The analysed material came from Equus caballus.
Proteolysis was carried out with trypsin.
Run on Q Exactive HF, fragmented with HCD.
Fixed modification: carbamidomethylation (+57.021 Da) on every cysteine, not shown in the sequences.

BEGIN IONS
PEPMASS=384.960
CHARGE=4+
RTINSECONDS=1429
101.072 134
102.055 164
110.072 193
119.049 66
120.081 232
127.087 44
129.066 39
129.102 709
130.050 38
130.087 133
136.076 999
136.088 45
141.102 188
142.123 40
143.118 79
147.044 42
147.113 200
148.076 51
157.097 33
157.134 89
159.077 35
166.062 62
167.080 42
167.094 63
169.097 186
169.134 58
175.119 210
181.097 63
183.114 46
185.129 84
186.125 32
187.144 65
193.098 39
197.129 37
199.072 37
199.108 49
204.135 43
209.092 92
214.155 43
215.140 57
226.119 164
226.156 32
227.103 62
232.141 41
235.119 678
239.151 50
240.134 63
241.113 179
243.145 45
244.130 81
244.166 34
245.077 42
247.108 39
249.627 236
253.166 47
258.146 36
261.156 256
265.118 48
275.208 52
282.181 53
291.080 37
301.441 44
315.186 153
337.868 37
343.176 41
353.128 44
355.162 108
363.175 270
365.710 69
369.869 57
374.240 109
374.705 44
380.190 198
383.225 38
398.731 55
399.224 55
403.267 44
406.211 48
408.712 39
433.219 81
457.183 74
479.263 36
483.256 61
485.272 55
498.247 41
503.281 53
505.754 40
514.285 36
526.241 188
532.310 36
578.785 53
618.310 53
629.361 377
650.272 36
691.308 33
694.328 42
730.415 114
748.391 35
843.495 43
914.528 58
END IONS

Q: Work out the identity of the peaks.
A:
101.072 → imm(Q)
102.055 → imm(E)
110.072 → imm(H)
129.102 → y1-H2O
130.087 → y1-NH3
136.076 → imm(Y)
147.113 → y1
235.119 → b2
258.146 → y4-NH3++
275.208 → y2
282.181 → int. PAL
315.186 → y5++
337.868 → y9+++
355.162 → int. PEQ
363.175 → b3
365.710 → y6++
403.267 → y3
483.256 → int. PEQK
498.247 → a4
526.241 → b4
532.310 → y4
629.361 → y5
694.328 → b6
730.415 → y6
843.495 → y7
914.528 → y8

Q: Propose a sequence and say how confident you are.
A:
- PHQYPALTPEQKK [confident]

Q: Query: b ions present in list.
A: b2, b3, b4 and b6.

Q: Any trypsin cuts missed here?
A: 1 missed: after K12.

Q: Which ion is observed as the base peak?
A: Ion imm(Y) is the peak at m/z 136.076: the immonium ion of tyrosine.